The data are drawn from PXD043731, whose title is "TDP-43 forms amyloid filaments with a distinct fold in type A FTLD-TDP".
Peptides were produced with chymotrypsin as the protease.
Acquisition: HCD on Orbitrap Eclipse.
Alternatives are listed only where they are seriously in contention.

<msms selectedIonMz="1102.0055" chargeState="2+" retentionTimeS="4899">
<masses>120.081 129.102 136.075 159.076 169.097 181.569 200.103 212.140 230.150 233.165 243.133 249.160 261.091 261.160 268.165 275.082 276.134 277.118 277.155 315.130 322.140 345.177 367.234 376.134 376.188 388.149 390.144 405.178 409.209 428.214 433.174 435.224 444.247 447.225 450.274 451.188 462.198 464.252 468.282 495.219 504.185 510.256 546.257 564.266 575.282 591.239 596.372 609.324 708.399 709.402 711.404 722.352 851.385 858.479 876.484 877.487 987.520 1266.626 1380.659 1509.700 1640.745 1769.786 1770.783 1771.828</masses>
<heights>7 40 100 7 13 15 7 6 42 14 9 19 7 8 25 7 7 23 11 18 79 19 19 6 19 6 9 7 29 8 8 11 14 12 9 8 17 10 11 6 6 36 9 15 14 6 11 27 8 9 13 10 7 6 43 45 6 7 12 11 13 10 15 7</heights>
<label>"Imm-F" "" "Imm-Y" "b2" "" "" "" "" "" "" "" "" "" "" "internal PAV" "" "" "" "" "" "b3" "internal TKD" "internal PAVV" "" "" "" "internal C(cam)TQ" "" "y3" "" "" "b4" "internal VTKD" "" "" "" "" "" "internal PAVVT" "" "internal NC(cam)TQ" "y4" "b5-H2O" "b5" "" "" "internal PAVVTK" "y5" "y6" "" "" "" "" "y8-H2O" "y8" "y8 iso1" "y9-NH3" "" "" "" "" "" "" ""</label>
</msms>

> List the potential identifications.
SAYIEMENC(cam)TQPAVVTKDF (0.99)

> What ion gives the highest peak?
m/z 136.075 represents Imm-Y, namely the immonium ion of tyrosine.